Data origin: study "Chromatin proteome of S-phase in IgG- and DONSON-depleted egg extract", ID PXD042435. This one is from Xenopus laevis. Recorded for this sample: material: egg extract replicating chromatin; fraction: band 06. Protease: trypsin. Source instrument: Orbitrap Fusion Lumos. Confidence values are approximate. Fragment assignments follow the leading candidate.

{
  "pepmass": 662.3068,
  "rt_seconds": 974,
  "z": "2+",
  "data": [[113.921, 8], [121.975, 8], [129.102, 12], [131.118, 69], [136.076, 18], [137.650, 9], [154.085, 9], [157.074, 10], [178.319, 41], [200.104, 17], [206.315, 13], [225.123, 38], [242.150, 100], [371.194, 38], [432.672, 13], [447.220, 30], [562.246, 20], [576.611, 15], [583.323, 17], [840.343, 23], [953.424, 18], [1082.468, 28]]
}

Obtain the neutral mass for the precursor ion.
A neutral mass of 1322.599 Da follows from (m/z − 1.00728) × 2.

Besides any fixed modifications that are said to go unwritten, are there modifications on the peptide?
No, none.

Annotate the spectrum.
y4	447.220
y5	562.246
y7	840.343
y8	953.424
y9	1082.468
b2	242.150
b3	371.194
y1-H2O	129.102
b2-NH3	225.123
Y immonium	136.076

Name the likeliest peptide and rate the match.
{"LQELYDDGNEK": "99%"}

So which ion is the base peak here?
The peak at m/z 242.150 is b2: the first 2 residues (LQ), charge 1+.

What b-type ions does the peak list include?
b2 and b3.

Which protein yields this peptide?
Origin recognition complex subunit 1 (orc1.L, P70049), residues 68 to 78 (shared; other genes: 2).

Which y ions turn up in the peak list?
y4, y5, y7, y8 and y9.